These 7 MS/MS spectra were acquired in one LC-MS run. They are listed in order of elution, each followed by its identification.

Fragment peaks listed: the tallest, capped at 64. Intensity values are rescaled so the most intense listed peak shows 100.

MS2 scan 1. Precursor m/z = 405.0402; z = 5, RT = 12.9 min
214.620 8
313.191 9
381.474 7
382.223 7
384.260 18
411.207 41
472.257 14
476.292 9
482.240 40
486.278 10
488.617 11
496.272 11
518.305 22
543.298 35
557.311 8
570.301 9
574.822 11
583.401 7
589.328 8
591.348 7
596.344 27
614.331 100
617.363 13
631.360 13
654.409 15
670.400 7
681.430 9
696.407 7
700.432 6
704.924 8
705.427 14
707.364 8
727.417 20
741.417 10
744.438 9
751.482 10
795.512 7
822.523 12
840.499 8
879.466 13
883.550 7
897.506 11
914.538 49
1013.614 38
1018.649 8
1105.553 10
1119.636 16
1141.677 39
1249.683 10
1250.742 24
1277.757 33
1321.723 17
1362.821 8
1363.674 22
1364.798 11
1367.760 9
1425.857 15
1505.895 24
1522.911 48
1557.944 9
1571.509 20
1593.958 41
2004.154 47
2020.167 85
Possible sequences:
1) RRDAPAGRKVGLIAARRTG - fairly high
Modifications: none
Backbone bonds with an ion: 8 of 18
Source protein: Large ribosomal subunit protein uL2 (RPL8, P62917)
Organism: Homo sapiens
Residues the ladder does not order: R1-D3, A6-R8, G11-L12, A14-G19
Explained peaks:
214.620 8 b3^2
313.191 9 unknown
381.474 7 unknown
382.223 7 internal PAGR
384.260 18 unknown
411.207 41 b3-NH3
472.257 14 y4-NH3
476.292 9 unknown
482.240 40 b4-NH3
486.278 10 unknown
488.617 11 unknown
496.272 11 b9-NH3^2
518.305 22 unknown
543.298 35 y5-NH3
557.311 8 unknown
570.301 9 unknown
574.822 11 unknown
583.401 7 unknown
589.328 8 unknown
591.348 7 unknown
596.344 27 unknown
614.331 100 y6-NH3
617.363 13 unknown
631.360 13 y6
654.409 15 unknown
670.400 7 unknown
681.430 9 unknown
696.407 7 unknown
700.432 6 unknown
704.924 8 y14-NH3^2
705.427 14 y14-NH3^2 isotope
707.364 8 b7-NH3
727.417 20 y7-NH3
741.417 10 unknown
744.438 9 y7
751.482 10 unknown
795.512 7 unknown
822.523 12 unknown
840.499 8 y8-NH3
879.466 13 unknown
883.550 7 unknown
897.506 11 y9-NH3
914.538 49 y9
1013.614 38 y10
1018.649 8 unknown
1105.553 10 unknown
1119.636 16 unknown
1141.677 39 y11
1249.683 10 unknown
1250.742 24 unknown
1277.757 33 b12
1321.723 17 unknown
1362.821 8 unknown
1363.674 22 unknown
1364.798 11 unknown
1367.760 9 unknown
1425.857 15 y14
1505.895 24 y15-NH3
1522.911 48 y15
1557.944 9 unknown
1571.509 20 unknown
1593.958 41 y16
2004.154 47 unknown
2020.167 85 unknown

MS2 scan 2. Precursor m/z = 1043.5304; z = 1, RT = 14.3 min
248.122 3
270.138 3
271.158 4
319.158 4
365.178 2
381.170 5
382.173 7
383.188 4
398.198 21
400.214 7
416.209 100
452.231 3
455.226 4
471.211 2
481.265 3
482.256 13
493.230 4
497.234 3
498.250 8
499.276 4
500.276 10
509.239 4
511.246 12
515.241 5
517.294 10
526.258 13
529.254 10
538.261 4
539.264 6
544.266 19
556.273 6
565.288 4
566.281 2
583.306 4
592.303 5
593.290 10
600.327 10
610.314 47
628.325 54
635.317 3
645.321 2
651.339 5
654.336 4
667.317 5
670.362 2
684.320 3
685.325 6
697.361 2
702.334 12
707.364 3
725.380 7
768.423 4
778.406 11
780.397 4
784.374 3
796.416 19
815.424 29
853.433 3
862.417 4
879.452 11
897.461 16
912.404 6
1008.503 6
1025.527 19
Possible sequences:
1) VELGTQPATQ - high
Modifications: none
Backbone bonds with an ion: 8 of 9
Source protein: Apolipoprotein A-II (APOA2, P02652)
Organism: Homo sapiens
Residues the ladder does not order: V1-E2
Explained peaks:
248.122 3 y2
270.138 3 internal PAT
271.158 4 unknown
319.158 4 y3
365.178 2 unknown
381.170 5 unknown
382.173 7 unknown
383.188 4 unknown
398.198 21 y4-H2O
400.214 7 internal LGTQ
416.209 100 y4
452.231 3 unknown
455.226 4 unknown
471.211 2 unknown
481.265 3 unknown
482.256 13 b5-H2O
493.230 4 unknown
497.234 3 unknown
498.250 8 unknown
499.276 4 unknown
500.276 10 b5
509.239 4 unknown
511.246 12 unknown
515.241 5 unknown
517.294 10 unknown
526.258 13 y5-H2O
529.254 10 unknown
538.261 4 unknown
539.264 6 unknown
544.266 19 y5
556.273 6 unknown
565.288 4 unknown
566.281 2 unknown
583.306 4 unknown
592.303 5 unknown
593.290 10 unknown
600.327 10 a6
610.314 47 b6-H2O
628.325 54 b6
635.317 3 unknown
645.321 2 y6
651.339 5 unknown
654.336 4 unknown
667.317 5 unknown
670.362 2 unknown
684.320 3 y7-H2O
685.325 6 y7-NH3
697.361 2 unknown
702.334 12 y7
707.364 3 b7-H2O
725.380 7 b7
768.423 4 a8
778.406 11 b8-H2O
780.397 4 unknown
784.374 3 unknown
796.416 19 b8
815.424 29 y8
853.433 3 unknown
862.417 4 unknown
879.452 11 b9-H2O
897.461 16 b9
912.404 6 unknown
1008.503 6 unknown
1025.527 19 precursor-H2O

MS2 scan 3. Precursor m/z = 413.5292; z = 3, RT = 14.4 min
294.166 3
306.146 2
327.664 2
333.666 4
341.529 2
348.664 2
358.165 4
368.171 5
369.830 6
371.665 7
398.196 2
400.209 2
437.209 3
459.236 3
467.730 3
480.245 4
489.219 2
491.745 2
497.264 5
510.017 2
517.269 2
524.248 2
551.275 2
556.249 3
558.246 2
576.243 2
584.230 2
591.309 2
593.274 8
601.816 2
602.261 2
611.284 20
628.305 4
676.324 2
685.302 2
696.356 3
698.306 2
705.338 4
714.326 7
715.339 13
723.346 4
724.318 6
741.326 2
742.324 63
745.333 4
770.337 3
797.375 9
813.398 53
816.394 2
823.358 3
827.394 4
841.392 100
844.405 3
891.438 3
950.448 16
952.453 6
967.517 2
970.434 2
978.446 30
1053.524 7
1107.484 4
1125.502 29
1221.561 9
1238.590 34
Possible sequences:
1) HRETSMVHEL - fairly high
Modifications: none
Backbone bonds with an ion: 9 of 9
Source protein: Protein transport protein Sec61 subunit alpha isoform 1 (SEC61A1, P61619)
Organism: Homo sapiens
Residues the ladder does not order: none
Explained peaks:
294.166 3 b2
306.146 2 b5^2
327.664 2 unknown
333.666 4 unknown
341.529 2 unknown
348.664 2 unknown
358.165 4 y6^2
368.171 5 internal MVH
369.830 6 unknown
371.665 7 b6^2
398.196 2 y3
400.209 2 unknown
437.209 3 unknown
459.236 3 unknown
467.730 3 unknown
480.245 4 unknown
489.219 2 unknown
491.745 2 unknown
497.264 5 y4
510.017 2 unknown
517.269 2 unknown
524.248 2 b4
551.275 2 y9^2
556.249 3 unknown
558.246 2 unknown
576.243 2 unknown
584.230 2 unknown
591.309 2 unknown
593.274 8 b5-H2O
601.816 2 unknown
602.261 2 unknown
611.284 20 b5
628.305 4 y5
676.324 2 unknown
685.302 2 unknown
696.356 3 unknown
698.306 2 unknown
705.338 4 unknown
714.326 7 a6
715.339 13 y6
723.346 4 unknown
724.318 6 b6-H2O
741.326 2 unknown
742.324 63 b6
745.333 4 unknown
770.337 3 unknown
797.375 9 unknown
813.398 53 a7
816.394 2 y7
823.358 3 unknown
827.394 4 unknown
841.392 100 b7
844.405 3 unknown
891.438 3 unknown
950.448 16 a8
952.453 6 unknown
967.517 2 unknown
970.434 2 unknown
978.446 30 b8
1053.524 7 unknown
1107.484 4 b9
1125.502 29 unknown
1221.561 9 unknown
1238.590 34 precursor

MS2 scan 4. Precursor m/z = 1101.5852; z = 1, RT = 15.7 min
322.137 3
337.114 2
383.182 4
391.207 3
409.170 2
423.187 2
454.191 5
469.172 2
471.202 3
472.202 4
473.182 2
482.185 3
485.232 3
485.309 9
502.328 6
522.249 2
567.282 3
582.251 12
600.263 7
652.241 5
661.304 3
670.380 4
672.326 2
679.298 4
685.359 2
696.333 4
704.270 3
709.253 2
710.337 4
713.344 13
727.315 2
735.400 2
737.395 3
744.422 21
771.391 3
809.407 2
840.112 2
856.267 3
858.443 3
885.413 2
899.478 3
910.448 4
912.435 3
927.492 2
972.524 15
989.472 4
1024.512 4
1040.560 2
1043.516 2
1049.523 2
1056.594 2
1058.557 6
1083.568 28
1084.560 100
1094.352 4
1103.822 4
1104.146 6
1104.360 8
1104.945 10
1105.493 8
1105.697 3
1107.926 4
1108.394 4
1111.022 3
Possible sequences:
1) EVENQILTR - high
Modifications: none
Backbone bonds with an ion: 6 of 8
Residues the ladder does not order: V2-E3, L7-T8
Explained peaks:
322.137 3 unknown
337.114 2 unknown
383.182 4 unknown
391.207 3 unknown
409.170 2 unknown
423.187 2 unknown
454.191 5 b4-H2O
469.172 2 unknown
471.202 3 unknown
472.202 4 b4
473.182 2 unknown
482.185 3 unknown
485.232 3 internal ENQI
485.309 9 y4-NH3
502.328 6 y4
522.249 2 unknown
567.282 3 unknown
582.251 12 b5-H2O
600.263 7 b5
652.241 5 unknown
661.304 3 unknown
670.380 4 unknown
672.326 2 unknown
679.298 4 unknown
685.359 2 a6
696.333 4 b6-NH3
704.270 3 unknown
709.253 2 unknown
710.337 4 unknown
713.344 13 b6
727.315 2 unknown
735.400 2 unknown
737.395 3 unknown
744.422 21 y6
771.391 3 unknown
809.407 2 b7-NH3
840.112 2 unknown
856.267 3 unknown
858.443 3 unknown
885.413 2 unknown
899.478 3 a8
910.448 4 b8-NH3
912.435 3 unknown
927.492 2 b8
972.524 15 y8
989.472 4 unknown
1024.512 4 unknown
1040.560 2 unknown
1043.516 2 unknown
1049.523 2 unknown
1056.594 2 unknown
1058.557 6 unknown
1083.568 28 precursor-H2O
1084.560 100 precursor-NH3
1094.352 4 unknown
1103.822 4 unknown
1104.146 6 unknown
1104.360 8 unknown
1104.945 10 unknown
1105.493 8 unknown
1105.697 3 unknown
1107.926 4 unknown
1108.394 4 unknown
1111.022 3 unknown

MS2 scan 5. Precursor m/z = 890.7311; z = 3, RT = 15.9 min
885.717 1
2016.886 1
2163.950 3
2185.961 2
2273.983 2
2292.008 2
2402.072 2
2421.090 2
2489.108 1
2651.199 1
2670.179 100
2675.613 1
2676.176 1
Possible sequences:
1) YSKQFTSSTSYNRGDSTFESKSY - fairly high
Modifications: none
Backbone bonds with an ion: 6 of 22
Source protein: Fibrinogen alpha chain (FGA, P02671)
Organism: Homo sapiens
Residues the ladder does not order: Y1-K3, T6-S20
Explained peaks:
885.717 1 unknown
2016.886 1 y18
2163.950 3 y19
2185.961 2 unknown
2273.983 2 b20
2292.008 2 y20
2402.072 2 b21
2421.090 2 unknown
2489.108 1 b22
2651.199 1 unknown
2670.179 100 precursor
2675.613 1 unknown
2676.176 1 unknown

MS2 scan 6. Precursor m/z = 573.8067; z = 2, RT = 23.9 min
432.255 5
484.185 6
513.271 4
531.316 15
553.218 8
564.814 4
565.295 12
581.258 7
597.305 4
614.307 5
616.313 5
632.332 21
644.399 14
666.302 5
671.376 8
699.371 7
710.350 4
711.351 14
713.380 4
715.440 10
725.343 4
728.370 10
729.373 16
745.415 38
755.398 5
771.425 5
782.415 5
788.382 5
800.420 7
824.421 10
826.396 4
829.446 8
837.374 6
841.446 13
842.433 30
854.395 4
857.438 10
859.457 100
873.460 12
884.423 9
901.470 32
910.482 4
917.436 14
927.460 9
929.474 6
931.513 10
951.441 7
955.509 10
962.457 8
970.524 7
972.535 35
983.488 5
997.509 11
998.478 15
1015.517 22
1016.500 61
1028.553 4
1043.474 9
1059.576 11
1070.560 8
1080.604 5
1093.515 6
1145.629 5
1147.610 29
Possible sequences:
1) SSLNLRETNL - high
Modifications: none
Backbone bonds with an ion: 9 of 9
Source protein: Vimentin (VIM, P08670)
Organism: Homo sapiens
Residues the ladder does not order: none
Explained peaks:
432.255 5 unknown
484.185 6 unknown
513.271 4 internal NLRE
531.316 15 unknown
553.218 8 unknown
564.814 4 unknown
565.295 12 precursor-NH3^2
581.258 7 unknown
597.305 4 unknown
614.307 5 unknown
616.313 5 unknown
632.332 21 y5
644.399 14 unknown
666.302 5 unknown
671.376 8 b6
699.371 7 unknown
710.350 4 unknown
711.351 14 unknown
713.380 4 unknown
715.440 10 unknown
725.343 4 unknown
728.370 10 unknown
729.373 16 unknown
745.415 38 y6
755.398 5 unknown
771.425 5 unknown
782.415 5 b7-H2O
788.382 5 unknown
800.420 7 b7
824.421 10 unknown
826.396 4 unknown
829.446 8 unknown
837.374 6 unknown
841.446 13 y7-H2O
842.433 30 y7-NH3
854.395 4 unknown
857.438 10 unknown
859.457 100 y7
873.460 12 unknown
884.423 9 unknown
901.470 32 b8
910.482 4 unknown
917.436 14 unknown
927.460 9 unknown
929.474 6 unknown
931.513 10 unknown
951.441 7 unknown
955.509 10 y8-NH3
962.457 8 unknown
970.524 7 unknown
972.535 35 y8
983.488 5 unknown
997.509 11 b9-H2O
998.478 15 b9-NH3
1015.517 22 b9
1016.500 61 unknown
1028.553 4 unknown
1043.474 9 unknown
1059.576 11 y9
1070.560 8 unknown
1080.604 5 unknown
1093.515 6 unknown
1145.629 5 unknown
1147.610 29 unknown

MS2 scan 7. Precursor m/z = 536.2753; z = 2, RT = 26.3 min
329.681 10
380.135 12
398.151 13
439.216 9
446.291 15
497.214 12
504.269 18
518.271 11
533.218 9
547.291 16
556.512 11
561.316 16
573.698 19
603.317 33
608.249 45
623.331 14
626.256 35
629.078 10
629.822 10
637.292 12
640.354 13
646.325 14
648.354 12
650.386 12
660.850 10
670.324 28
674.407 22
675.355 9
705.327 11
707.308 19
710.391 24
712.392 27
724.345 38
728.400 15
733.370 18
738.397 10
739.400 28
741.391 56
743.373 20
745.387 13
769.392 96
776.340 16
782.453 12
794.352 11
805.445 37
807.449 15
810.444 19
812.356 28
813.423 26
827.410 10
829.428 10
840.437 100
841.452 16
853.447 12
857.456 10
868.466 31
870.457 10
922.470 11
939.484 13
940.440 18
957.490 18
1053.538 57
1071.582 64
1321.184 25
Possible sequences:
1) EHMLDVSKL - high
Modifications: none
Backbone bonds with an ion: 6 of 8
Source protein: Complement C2 (C2, P06681)
Organism: Homo sapiens
Residues the ladder does not order: E1-H2, V6-S7
Explained peaks:
329.681 10 unknown
380.135 12 b3-H2O
398.151 13 b3
439.216 9 unknown
446.291 15 y4
497.214 12 internal HMLD
504.269 18 unknown
518.271 11 unknown
533.218 9 unknown
547.291 16 unknown
556.512 11 unknown
561.316 16 y5
573.698 19 unknown
603.317 33 unknown
608.249 45 b5-H2O
623.331 14 unknown
626.256 35 b5
629.078 10 unknown
629.822 10 unknown
637.292 12 unknown
640.354 13 unknown
646.325 14 unknown
648.354 12 unknown
650.386 12 unknown
660.850 10 unknown
670.324 28 unknown
674.407 22 y6
675.355 9 unknown
705.327 11 unknown
707.308 19 b6-H2O
710.391 24 unknown
712.392 27 unknown
724.345 38 unknown
728.400 15 unknown
733.370 18 unknown
738.397 10 unknown
739.400 28 unknown
741.391 56 unknown
743.373 20 unknown
745.387 13 unknown
769.392 96 unknown
776.340 16 unknown
782.453 12 unknown
794.352 11 b7-H2O
805.445 37 y7
807.449 15 unknown
810.444 19 unknown
812.356 28 b7
813.423 26 unknown
827.410 10 unknown
829.428 10 unknown
840.437 100 unknown
841.452 16 unknown
853.447 12 unknown
857.456 10 unknown
868.466 31 unknown
870.457 10 unknown
922.470 11 b8-H2O
939.484 13 unknown
940.440 18 b8
957.490 18 unknown
1053.538 57 unknown
1071.582 64 unknown
1321.184 25 unknown

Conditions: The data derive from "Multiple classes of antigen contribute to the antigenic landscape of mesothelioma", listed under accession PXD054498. The sample originates from Homo sapiens. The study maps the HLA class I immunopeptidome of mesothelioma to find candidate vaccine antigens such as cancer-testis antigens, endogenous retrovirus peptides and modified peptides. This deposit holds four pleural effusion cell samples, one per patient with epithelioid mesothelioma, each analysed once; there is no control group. Conditions of this sample: material: pleural effusion cells; clinical group: epithelioid malignant pleural mesothelioma; extract: HLA class I peptides (W6/32 immunoprecipitation). Was there a digestion step? No, the peptides were measured without protease treatment. Recorded on Bruker Daltonics timsTOF series.